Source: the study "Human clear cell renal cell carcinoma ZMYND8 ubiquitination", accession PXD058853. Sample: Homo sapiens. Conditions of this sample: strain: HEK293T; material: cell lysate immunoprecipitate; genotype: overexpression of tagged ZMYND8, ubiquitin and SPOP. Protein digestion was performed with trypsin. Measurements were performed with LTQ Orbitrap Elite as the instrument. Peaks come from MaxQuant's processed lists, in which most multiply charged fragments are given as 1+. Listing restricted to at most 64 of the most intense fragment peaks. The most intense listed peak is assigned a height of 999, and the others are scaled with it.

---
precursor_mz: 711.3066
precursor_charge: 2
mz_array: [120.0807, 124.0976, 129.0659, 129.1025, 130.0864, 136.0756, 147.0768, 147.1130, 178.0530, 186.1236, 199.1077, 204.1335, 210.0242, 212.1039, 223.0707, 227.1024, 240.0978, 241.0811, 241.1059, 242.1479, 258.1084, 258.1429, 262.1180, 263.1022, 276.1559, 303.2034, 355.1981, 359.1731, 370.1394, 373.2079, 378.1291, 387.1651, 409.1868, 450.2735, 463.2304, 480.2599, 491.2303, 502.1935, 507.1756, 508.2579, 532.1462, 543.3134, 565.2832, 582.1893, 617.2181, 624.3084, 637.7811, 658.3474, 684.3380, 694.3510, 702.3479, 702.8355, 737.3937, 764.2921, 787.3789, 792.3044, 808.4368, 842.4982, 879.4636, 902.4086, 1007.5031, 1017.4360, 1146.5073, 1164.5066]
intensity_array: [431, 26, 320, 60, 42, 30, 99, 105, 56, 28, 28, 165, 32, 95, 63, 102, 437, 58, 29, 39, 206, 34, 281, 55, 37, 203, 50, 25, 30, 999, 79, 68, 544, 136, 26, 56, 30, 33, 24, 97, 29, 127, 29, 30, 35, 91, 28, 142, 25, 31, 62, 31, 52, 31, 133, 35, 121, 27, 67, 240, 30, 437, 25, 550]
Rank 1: EQFDDEDGLPEK
Assignment confidence: 99%
PTMs: none; Precursor error: -0.5 ppm; Intensity explained: 57%; Bond coverage: 8 of 11; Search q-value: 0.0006; Taxon: Homo sapiens; Observed mass: 1420.599 Da; Termini: one end was not made by the enzyme; Residues the ladder does not order: E1-Q2, E6-D7, G8-L9
Peak labels: 120.0807: immonium F; 129.1025: y1-H2O; 130.0864: y1-NH3; 147.1130: y1; 199.1077: PE-CO internal; 227.1024: PE internal; 240.0978: b2-H2O; 241.0811: b2-NH3; 258.1084: b2; 258.1429: y2-H2O; 263.1022: FD internal; 276.1559: y2; 355.1981: y3-H2O; 373.2079: y3; 378.1291: FDD internal; 387.1651: b3-H2O; 502.1935: b4-H2O; 507.1756: FDDE internal; 543.3134: y5; 617.2181: b5-H2O; 637.7811: y11-H2O(2+); 787.3789: y7; 902.4086: y8; 1017.4360: y9; 1164.5066: y10